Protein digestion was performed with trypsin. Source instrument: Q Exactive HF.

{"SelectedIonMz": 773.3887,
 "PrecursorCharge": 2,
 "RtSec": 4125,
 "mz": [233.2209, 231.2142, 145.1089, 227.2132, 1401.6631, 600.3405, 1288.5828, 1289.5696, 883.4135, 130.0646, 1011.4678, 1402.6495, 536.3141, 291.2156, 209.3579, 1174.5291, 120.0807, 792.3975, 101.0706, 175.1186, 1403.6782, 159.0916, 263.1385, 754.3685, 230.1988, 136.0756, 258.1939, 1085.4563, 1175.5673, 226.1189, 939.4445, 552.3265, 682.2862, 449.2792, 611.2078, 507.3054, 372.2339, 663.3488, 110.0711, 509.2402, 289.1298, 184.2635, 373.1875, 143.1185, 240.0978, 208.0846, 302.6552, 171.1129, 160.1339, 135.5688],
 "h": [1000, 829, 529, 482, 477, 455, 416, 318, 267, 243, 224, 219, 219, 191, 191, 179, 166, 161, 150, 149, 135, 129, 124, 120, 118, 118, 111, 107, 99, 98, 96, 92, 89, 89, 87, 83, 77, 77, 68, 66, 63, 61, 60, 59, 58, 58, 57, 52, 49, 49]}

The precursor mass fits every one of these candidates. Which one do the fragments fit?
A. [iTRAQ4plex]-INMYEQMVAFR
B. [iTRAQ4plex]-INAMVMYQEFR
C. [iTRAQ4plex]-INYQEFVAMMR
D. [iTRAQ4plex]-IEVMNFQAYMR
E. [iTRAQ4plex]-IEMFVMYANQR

Choose C, [iTRAQ4plex]-INYQEFVAMMR. The number of matched b and y ions is 5 for A, 5 for B, 10 for C, 3 for D and 3 for E.

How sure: 0.99
Peaks accounted for: 175.1186 y1+, 754.3685 y6+, 883.4135 y7+, 1011.4678 y8+, 1174.5291 y9+, 1288.5828 y10+, 258.1939 b1+, 372.2339 b2+, 663.3488 b4+, 792.3975 b5+, 289.1298 y2-NH3+, 230.1988 a1+, 507.3054 a3+, 101.0706 imm(Q), 120.0807 imm(F), 136.0756 imm(Y), 145.1089 cleaved tag